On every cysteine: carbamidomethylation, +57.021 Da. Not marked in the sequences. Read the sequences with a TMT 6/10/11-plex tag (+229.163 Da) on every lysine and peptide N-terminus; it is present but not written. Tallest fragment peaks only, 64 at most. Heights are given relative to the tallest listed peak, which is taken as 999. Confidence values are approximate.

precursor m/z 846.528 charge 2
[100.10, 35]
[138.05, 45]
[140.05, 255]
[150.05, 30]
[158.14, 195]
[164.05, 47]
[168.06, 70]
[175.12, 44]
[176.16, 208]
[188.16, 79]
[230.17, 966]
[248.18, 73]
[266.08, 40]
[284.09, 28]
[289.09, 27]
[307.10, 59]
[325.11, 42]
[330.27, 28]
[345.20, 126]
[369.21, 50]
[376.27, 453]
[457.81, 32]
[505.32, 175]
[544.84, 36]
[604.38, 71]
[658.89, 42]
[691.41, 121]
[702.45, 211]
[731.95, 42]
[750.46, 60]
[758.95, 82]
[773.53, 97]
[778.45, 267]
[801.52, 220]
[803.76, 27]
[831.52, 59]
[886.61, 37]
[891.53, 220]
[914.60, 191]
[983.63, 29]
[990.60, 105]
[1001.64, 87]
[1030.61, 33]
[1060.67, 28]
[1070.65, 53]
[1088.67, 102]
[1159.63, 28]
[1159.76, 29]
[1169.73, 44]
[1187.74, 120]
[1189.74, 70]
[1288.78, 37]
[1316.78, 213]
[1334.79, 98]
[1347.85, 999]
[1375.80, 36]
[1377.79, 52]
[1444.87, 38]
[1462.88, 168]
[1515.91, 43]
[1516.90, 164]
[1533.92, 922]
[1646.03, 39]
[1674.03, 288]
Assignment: DKVISSVEK (near certain)
Matched intensity: 58% | Taxon: Nematostella vectensis
Annotated peaks: 1347.85 y8 | 230.17 tag ion | 376.27 y1 | 778.45 y5 | 891.53 y6 | 801.52 b3 | 1316.78 b8 | 702.45 b2 | 914.60 b4 | 505.32 y2 | 345.20 b1 | 691.41 y4 | 1187.74 b7 | 990.60 y7 | 1088.67 b6 | 773.53 a3 | 1001.64 b5 | 604.38 y3 | 1070.65 b6-H2O | 1169.73 b7-H2O | 658.89 b8 2+ | 886.61 a4 | 1288.78 a8 | 544.84 b6 2+ | 457.81 b4 2+ | 983.63 b5-H2O | 1060.67 a6

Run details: This sample is of Nematostella vectensis origin. Sample conditions: material: decellularized mesoglea (extracellular matrix). Proteolysis was carried out with trypsin. The peptides were measured on Q Exactive.